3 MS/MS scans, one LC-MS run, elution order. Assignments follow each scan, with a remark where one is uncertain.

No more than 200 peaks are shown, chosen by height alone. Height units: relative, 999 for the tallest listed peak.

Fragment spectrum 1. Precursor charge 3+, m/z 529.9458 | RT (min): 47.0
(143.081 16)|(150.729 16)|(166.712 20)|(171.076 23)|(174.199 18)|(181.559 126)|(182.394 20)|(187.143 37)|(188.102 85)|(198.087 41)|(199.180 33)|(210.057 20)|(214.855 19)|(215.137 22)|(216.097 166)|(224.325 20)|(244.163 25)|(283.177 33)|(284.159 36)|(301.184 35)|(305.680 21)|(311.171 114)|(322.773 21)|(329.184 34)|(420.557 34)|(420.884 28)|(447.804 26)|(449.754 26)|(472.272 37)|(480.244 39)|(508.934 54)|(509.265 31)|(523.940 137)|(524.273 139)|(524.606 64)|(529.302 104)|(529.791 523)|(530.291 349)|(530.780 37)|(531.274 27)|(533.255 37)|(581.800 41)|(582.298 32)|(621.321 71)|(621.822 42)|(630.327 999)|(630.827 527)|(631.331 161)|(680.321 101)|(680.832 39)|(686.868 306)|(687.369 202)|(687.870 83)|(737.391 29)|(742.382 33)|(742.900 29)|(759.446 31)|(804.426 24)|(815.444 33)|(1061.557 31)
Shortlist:
1. NTLPTK(+57.02)ETIEQEK (prob. 45%)
2. NTLPTKE(+57.02)TIEQEK (prob. 25%)
Observed mass: 1586.816 Da
Fragment ions for the leading candidate: int(TL-CO) 187.143 | a2 188.102 | b2-H2O 198.087 | int(TL) 215.137 | b2 216.097 | a3 301.184 | b3-H2O 311.171 | b3 329.184 | parent-H2O+++ 523.940 | parent-H2O+++ isotope 524.273 | parent-H2O+++ 2nd isotope 524.606 | y4 533.255 | y9++ 581.800 | y9++ isotope 582.298 | y10-H2O++ 621.321 | y10-H2O++ isotope 621.822 | y10++ 630.327 | y10++ isotope 630.827 | y10++ 2nd isotope 631.331 | y11++ 686.868 | y11++ isotope 687.369 | y11++ 2nd isotope 687.870 | y12++ 737.391

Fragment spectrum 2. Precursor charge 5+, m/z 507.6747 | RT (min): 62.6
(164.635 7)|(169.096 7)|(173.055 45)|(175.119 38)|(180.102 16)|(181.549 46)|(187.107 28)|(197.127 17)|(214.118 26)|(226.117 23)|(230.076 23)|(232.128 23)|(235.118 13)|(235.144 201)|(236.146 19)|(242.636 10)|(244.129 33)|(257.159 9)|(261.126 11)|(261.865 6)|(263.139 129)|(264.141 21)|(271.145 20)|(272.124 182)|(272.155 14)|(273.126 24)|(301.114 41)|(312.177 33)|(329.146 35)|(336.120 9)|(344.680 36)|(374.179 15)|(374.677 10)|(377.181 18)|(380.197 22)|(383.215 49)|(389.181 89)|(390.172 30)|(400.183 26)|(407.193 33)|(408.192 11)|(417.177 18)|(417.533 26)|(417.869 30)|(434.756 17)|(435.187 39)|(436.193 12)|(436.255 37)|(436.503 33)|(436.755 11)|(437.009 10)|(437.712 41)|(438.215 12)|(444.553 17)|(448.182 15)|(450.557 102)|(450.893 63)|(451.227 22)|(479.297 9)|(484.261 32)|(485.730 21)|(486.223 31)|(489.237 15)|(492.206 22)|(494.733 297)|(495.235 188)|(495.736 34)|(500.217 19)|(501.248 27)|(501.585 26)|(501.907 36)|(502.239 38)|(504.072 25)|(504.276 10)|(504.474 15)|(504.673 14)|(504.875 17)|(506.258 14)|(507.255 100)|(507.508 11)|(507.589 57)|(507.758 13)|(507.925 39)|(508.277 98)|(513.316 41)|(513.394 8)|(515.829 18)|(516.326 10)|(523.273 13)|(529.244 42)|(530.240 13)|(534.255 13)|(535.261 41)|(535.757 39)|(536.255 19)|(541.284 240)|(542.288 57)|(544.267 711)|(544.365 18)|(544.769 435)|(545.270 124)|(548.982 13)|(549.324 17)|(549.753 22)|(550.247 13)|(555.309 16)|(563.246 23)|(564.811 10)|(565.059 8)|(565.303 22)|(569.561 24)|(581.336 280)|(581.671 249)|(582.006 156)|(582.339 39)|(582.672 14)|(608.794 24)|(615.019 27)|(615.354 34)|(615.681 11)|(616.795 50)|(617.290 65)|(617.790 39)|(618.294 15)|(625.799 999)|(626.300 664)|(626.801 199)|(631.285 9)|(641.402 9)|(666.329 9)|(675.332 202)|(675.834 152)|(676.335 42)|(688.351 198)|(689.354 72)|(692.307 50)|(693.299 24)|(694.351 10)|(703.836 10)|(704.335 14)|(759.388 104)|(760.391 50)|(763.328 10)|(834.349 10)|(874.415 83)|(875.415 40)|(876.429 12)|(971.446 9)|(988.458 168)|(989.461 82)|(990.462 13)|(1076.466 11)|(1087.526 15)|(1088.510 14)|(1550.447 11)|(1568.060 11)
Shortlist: no peptide assigned
Observed mass: 2533.337 Da

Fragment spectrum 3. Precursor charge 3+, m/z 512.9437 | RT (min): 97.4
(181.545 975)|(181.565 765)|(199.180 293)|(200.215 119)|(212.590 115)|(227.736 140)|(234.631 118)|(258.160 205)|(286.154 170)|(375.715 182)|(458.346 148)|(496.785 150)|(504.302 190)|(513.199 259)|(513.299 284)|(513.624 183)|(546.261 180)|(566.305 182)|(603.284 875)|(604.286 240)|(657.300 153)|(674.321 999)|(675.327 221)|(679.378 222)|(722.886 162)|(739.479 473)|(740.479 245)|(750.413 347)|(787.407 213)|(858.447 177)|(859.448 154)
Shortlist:
1. LLAYAFALAGNQER (prob. 90%)
Precursor error: -0.2 ppm; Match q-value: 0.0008; Observed mass: 1535.809 Da
Fragment ions: a2 199.180 | y2-H2O 286.154 | y4 546.261 | y5 603.284 | y5 isotope 604.286 | y6-NH3 657.300 | y6 674.321 | y6 isotope 675.327 | b6 679.378 | b7 750.413 | y7 787.407 | y8 858.447 | y8 isotope 859.448

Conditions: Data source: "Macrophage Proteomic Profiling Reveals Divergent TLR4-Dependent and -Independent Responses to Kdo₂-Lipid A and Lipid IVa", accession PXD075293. This one is from Mus musculus. Peptides were produced with trypsin as the protease. Fragmentation was carried out by HCD, with LTQ Orbitrap Elite as the instrument.